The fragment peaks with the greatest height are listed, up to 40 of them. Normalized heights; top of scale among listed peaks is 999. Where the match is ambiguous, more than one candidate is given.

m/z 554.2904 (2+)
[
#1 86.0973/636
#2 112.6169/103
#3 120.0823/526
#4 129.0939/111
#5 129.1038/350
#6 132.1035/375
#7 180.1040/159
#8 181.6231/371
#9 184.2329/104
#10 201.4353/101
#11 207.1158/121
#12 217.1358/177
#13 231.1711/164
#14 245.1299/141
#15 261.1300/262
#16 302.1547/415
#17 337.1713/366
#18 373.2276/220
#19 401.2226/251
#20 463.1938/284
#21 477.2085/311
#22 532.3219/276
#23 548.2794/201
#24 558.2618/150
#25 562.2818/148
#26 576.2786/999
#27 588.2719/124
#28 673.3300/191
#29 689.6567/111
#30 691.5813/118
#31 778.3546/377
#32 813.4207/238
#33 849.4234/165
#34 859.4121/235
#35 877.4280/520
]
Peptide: LM[Oxidation]TDVPFGVL, confident
Calculated mass: 1106.5682 Da | Intensity explained: 69% | Bonds covered: 6 of 9 | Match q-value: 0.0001 | Neutral mass: 1106.566 Da
Assignments: 86.10 (immonium L/I), 120.08 (immonium F), 132.10 (y1), 217.14 (int(PF-CO)), 231.17 (y2), 245.13 (int(PF)), 261.13 (b2), 302.15 (int(PFG)), 401.22 (int(VPFG)), 463.19 (int(M[Oxidation]TDV)), 477.21 (b4), 532.32 (y5), 548.28 (a5), 558.26 (b5-H2O), 576.28 (b5), 673.33 (b6), 813.42 (b8-CH4SO), 849.42 (a8), 859.41 (b8-H2O), 877.43 (b8)

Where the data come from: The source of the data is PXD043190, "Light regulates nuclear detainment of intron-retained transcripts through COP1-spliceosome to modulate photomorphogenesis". Organism of origin: Arabidopsis thaliana. Experimental condition: genotype: DCS1 overexpression (YFP tag); treatment: immunoprecipitation bait DCS1 (YFP tag). Peptides were generated by digestion with trypsin. Instrument: Orbitrap Fusion (fragmentation by HCD).